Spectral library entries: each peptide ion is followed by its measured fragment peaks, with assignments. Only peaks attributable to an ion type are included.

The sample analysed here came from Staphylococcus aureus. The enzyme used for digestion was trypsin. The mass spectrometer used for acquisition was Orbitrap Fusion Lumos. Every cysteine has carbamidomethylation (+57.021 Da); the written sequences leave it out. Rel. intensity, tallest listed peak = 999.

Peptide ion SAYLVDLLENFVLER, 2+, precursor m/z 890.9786
120.0799	20	Imm-F
136.0749	272	Imm-Y
159.0761	17	b2
175.1181	80	y1
185.1643	14	int LV-CO
213.1593	19	int LV
229.1189	19	int DL
235.1069	21	int AY
249.1581	49	int YL-CO
277.1537	43	int YL
304.1270	20	b3-H2O
304.1616	24	y2
322.1389	375	b3
328.1855	35	int LVD
407.2283	30	a4
417.2441	43	y3
435.2229	100	b4
491.2514	21	int YLVD
516.3098	30	y4
663.3762	19	y5
777.4230	161	y6
888.4615	26	y7-H2O
906.4656	345	y7
1019.5502	391	y8
1132.6316	361	y9
1229.6555	33	y10-H2O
1230.6364	53	y10-NH3
1247.6613	999	y10
1346.7299	596	y11
1459.8167	135	y12
Chance of being right: 99%

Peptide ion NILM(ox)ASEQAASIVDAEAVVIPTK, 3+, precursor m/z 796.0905
129.1014	45	y1-H2O
147.1121	76	y1
171.1123	41	int AV
173.1279	103	int SI-CO
185.1645	35	int IV-CO
187.0707	28	int DA
199.1072	37	int PT
200.1387	264	a2
201.0862	52	int AE
201.1225	79	int SI
213.1590	28	int IV
219.0787	30	int M(ox)A
228.1336	178	b2
230.1485	25	y2-H2O
248.1602	100	y2
261.1267	31	int LM(ox)
270.1811	47	y5-H2O++
272.1253	31	int AEA
286.1411	37	int VDA
300.1557	29	int EAV
316.1134	55	int DAE
327.2022	57	y3-H2O
341.2170	129	b3
345.2129	999	y3
387.1514	75	int DAEA
399.2235	49	int IVDA
416.1743	28	int ASEQ
458.2977	330	y4
488.2477	196	b4
557.3682	82	y5
559.2888	132	b5
628.3185	52	b6-H2O
629.3002	31	b6-NH3
646.3212	98	b6
656.4371	116	y6
727.4720	211	y7
757.3612	156	b7-H2O
775.3696	88	b7
856.5094	139	y8
885.4269	58	b8-H2O
886.4033	61	b8-NH3
903.4249	395	b8
927.5519	155	y9
957.4487	65	b9-NH3
974.4626	326	b9
1028.4640	34	b10-NH3
1042.5778	467	y10
1045.5022	211	b10
1114.5195	552	b11-H2O
1132.5305	168	b11
1141.6505	391	y11
1227.6173	239	b12-H2O
1228.6041	37	b12-NH3
1254.7227	58	y12
1341.7618	91	y13
Chance of being right: 99%